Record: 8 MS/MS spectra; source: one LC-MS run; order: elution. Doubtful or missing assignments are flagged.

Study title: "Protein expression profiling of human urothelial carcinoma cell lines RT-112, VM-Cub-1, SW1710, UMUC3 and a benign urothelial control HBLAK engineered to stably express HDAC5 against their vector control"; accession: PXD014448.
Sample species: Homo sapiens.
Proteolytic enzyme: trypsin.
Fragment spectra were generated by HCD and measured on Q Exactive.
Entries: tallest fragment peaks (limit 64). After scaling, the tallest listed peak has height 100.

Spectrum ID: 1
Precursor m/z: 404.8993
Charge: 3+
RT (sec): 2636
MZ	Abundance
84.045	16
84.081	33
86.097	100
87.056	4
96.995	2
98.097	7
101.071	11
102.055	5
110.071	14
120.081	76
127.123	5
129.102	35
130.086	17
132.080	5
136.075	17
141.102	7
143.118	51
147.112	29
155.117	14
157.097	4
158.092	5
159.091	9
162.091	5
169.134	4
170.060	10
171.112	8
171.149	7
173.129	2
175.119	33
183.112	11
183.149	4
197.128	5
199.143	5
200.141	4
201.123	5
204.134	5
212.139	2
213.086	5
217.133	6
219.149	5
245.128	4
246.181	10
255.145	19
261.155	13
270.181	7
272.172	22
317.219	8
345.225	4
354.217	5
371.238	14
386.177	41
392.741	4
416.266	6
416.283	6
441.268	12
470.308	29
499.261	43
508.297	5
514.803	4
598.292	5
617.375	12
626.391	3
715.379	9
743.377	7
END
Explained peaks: {"y1": 175.119, "y2": 272.172, "y3": 371.238, "y4": 470.308, "y5": 617.375, "b3": 386.177, "b4": 499.261, "b6": 743.377, "y1-NH3": 158.092, "y2-NH3": 255.145, "y3-NH3": 354.217, "VP-CO internal": 169.134, "VV-CO internal": 171.149, "VP internal": 197.128, "VV internal": 199.143, "PF-CO internal": 217.133, "PF internal": 245.128, "L/I immonium": 86.097, "F immonium": 120.081}
Peptide call: [+57.0215]-RGDLPFVVPR
Match probability: 70%
Alternative assignments: another sequence or form, 30%
Measured neutral mass: 1211.676 Da

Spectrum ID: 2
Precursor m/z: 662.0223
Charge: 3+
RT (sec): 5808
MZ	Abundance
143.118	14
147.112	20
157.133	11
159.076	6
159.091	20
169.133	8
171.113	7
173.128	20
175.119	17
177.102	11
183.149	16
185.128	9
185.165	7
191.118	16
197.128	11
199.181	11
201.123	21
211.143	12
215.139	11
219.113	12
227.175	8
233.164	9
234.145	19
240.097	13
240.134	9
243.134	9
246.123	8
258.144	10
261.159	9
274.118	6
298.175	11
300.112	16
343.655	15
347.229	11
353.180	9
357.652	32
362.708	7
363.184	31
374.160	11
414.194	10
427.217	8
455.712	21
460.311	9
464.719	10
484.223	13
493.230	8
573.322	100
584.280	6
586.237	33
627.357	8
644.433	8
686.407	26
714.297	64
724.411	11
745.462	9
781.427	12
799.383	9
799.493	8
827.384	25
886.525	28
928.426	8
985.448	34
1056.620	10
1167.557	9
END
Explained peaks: {"y1": 147.112, "y3": 363.184, "y5": 573.322, "y6": 686.407, "y7": 799.493, "y8": 886.525, "y10": 1056.620, "b2": 374.160, "b4": 586.237, "b5": 714.297, "b5 2+": 357.652, "b6": 827.384, "b6 2+": 414.194, "b7": 928.426, "b7 2+": 464.719, "b8": 985.448, "b8 2+": 493.230, "y2-H2O": 258.144, "b7-H2O 2+": 455.712, "b8-H2O 2+": 484.223, "b10-H2O": 1167.557, "b10-H2O 2+": 584.280, "a6": 799.383, "GL-CO internal": 143.118, "TG internal": 159.076, "GL internal": 171.113, "LS-CO internal": 173.128, "LP-CO internal": 183.149, "LT-H2O internal": 197.128, "LL-CO internal": 199.181, "LS internal": 201.123, "LP internal": 211.143, "LT internal": 215.139, "LL internal": 227.175, "PLS internal": 298.175, "PLSE internal": 427.217}
Peptide call: [+57.0215]-C[+57.0215]RPDQLTGLSLLPLSEK
Match probability: 75%
Alternative assignments: another sequence or form, 25%
Measured neutral mass: 1983.045 Da

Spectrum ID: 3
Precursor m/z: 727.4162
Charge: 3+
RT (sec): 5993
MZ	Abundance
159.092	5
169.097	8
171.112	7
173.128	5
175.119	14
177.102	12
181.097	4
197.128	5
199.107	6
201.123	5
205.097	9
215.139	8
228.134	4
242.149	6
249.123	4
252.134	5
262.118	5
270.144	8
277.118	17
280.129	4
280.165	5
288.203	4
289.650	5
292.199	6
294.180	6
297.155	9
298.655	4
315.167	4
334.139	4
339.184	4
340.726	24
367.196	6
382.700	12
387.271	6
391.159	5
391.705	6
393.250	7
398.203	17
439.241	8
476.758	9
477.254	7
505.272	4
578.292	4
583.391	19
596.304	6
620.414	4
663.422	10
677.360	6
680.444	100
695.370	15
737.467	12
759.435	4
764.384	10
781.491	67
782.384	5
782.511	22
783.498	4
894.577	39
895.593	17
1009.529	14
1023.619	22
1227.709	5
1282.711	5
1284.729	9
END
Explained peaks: {"y1": 175.119, "b2": 215.139, "b7": 764.384, "b2-H2O": 197.128}
Peptide call: TISYIADIGNIVVLM[+15.9949]ARRR via the M+3 peak
Match probability: 45%
Alternative assignments: another sequence or form, 55%
Measured neutral mass: 2179.227 Da (M+3 peak)

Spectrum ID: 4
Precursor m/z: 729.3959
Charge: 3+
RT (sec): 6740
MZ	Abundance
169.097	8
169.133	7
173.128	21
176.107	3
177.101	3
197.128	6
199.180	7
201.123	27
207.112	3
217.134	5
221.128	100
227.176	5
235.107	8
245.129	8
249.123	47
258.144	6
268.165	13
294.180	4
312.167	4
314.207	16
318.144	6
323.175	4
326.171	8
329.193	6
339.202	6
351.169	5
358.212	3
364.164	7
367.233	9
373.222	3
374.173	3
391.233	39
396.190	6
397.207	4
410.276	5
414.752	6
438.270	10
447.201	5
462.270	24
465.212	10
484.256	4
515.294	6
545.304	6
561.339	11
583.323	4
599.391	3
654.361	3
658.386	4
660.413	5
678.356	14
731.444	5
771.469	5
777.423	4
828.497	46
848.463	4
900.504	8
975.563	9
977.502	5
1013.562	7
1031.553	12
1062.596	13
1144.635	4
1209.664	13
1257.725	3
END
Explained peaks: {"y3": 329.193, "y5": 515.294, "y6": 678.356, "y7": 777.423, "y8": 848.463, "y9": 977.502, "b8": 1013.562, "y3-NH3": 312.167, "a2": 258.144}
Peptide call: [+57.0215]-DLEKPFLLPVEAVYSVPGR
Match probability: 25%
Alternative assignments: DLEK[+57.0215]PFLLPVEAVYSVPGR, 5%; another sequence or form, 70%
Too few site-determining ions to place the modification firmly.
Measured neutral mass: 2185.166 Da

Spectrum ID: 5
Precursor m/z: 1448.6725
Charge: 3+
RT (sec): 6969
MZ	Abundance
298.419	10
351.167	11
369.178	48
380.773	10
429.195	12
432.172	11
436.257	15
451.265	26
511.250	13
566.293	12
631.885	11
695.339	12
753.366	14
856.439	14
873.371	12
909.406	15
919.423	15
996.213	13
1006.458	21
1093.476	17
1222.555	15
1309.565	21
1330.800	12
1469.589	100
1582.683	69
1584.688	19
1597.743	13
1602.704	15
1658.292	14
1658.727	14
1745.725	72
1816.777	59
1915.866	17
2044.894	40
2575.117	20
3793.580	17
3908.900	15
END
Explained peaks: {"y3": 451.265, "y4": 566.293, "y5": 695.339, "y7": 919.423, "y8": 1006.458, "y9": 1093.476, "y11": 1309.565, "y12": 1469.589, "y13": 1582.683, "y14": 1745.725, "y14 2+": 873.371, "y15": 1816.777, "y16": 1915.866, "y17": 2044.894, "y22": 2575.117, "b4-H2O": 369.178, "b8-H2O": 753.366, "LEDA internal": 429.195, "SSQE internal": 432.172}
Peptide call: ELGSIDGVQQISLEDALSSQEVEVAYIC[+57.0215]SESSSHEDYIR via the M+1 peak
Match probability: 55%
Alternative assignments: ELGSIDGVQQISLEDALSSQ[+0.9840]EVEVAYIC[+57.0215]SESSSHEDYIR, 15%; ELGSIDGVQ[+0.9840]QISLEDALSSQEVEVAYIC[+57.0215]SESSSHEDYIR, 10%; ELGSIDGVQQ[+0.9840]ISLEDALSSQEVEVAYIC[+57.0215]SESSSHEDYIR, 10%
The 1 Da shift has two readings: isotope or deamidation.
Measured neutral mass: 4342.996 Da (M+1 peak)

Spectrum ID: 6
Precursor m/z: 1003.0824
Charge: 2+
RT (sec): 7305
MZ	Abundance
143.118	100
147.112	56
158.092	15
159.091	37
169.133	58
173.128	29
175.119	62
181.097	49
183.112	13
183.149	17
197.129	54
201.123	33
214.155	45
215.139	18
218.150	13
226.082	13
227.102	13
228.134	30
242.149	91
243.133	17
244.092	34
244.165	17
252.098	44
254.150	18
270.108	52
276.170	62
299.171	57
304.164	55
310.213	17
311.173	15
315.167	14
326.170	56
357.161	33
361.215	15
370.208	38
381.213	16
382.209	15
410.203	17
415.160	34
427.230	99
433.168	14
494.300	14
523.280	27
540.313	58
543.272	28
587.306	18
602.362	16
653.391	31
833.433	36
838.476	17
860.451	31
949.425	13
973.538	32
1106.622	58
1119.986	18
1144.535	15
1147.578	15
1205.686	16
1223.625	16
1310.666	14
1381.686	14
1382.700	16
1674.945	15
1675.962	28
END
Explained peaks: {"y1": 147.112, "y2": 218.150, "y3": 381.213, "y4": 494.300, "y12": 1106.622, "y13": 1205.686, "b2": 242.149, "b3": 299.171, "b4": 370.208, "b5": 427.230, "b6": 540.313, "b7": 653.391, "y2-NH3": 201.123, "a1": 143.118, "a2": 214.155, "GGI internal": 228.134, "FVG internal": 304.164}
Peptide call: [+57.0215]-IAGAGLLFVGGGIGGTILYAK
Match probability: 75%
Alternative assignments: another sequence or form, 25%
Measured neutral mass: 2004.150 Da

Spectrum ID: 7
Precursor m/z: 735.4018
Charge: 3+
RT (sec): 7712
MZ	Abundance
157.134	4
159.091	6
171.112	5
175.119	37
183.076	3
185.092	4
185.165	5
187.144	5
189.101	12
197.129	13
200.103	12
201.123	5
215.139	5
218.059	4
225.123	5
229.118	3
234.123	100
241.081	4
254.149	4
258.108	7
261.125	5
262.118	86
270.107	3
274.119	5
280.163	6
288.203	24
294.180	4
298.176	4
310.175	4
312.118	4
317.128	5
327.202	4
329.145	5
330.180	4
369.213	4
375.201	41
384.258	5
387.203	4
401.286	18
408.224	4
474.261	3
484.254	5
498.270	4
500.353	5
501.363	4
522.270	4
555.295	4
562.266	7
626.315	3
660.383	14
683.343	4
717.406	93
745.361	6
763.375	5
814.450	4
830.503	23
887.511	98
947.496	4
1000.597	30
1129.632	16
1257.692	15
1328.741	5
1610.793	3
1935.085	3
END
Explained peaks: {"y1": 175.119, "y2": 288.203, "y3": 401.286, "y4": 500.353, "y5": 660.383, "y6": 717.406, "y8": 887.511, "y9": 1000.597, "y10": 1129.632, "y11": 1257.692, "y12": 1328.741, "b2": 262.118, "b3": 375.201, "b4": 522.270, "b7": 763.375, "b9": 947.496, "y3-NH3": 384.258, "b7-H2O": 745.361, "a2": 234.123, "LG internal": 171.112, "PS internal": 185.092, "AQ internal": 200.103, "SL internal": 201.123, "GC[+57.0215] internal": 218.059, "QE internal": 258.108, "PSL-H2O internal": 280.163, "PSL internal": 298.176, "GC[+57.0215]V internal": 317.128, "AQE internal": 329.145, "PSLA internal": 369.213, "FLF internal": 408.224, "PSLAQE internal": 626.315}
Peptide call: [+57.0215]-GFLFGPSLAQELGLGC[+57.0215]VLIR
Match probability: 75%
Alternative assignments: another sequence or form, 25%
Measured neutral mass: 2203.184 Da

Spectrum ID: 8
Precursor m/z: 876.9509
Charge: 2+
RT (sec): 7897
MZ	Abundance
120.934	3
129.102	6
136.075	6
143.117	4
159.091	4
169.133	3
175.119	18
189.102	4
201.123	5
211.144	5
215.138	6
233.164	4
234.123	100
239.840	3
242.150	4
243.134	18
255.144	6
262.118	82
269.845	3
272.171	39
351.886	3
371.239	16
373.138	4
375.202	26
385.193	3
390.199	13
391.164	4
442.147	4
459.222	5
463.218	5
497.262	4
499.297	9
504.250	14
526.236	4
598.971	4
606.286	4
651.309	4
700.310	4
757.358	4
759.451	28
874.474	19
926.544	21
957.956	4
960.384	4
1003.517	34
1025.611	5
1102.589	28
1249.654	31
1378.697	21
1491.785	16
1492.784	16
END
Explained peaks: {"y1": 175.119, "y2": 272.171, "y3": 371.239, "y4": 499.297, "y6": 759.451, "y7": 874.474, "y8": 1003.517, "y9": 1102.589, "y10": 1249.654, "y11": 1378.697, "y12": 1491.785, "b2": 262.118, "b3": 375.202, "b5": 651.309, "y2-NH3": 255.144, "a2": 234.123, "LE-CO internal": 215.138, "IQ internal": 242.150, "LE internal": 243.134, "FLE internal": 390.199, "y12 M+1": 1492.784}
Peptide call: [+57.0215]-GFLEFVEDFIQVPR
Match probability: 70%
Alternative assignments: another sequence or form, 30%
Measured neutral mass: 1751.887 Da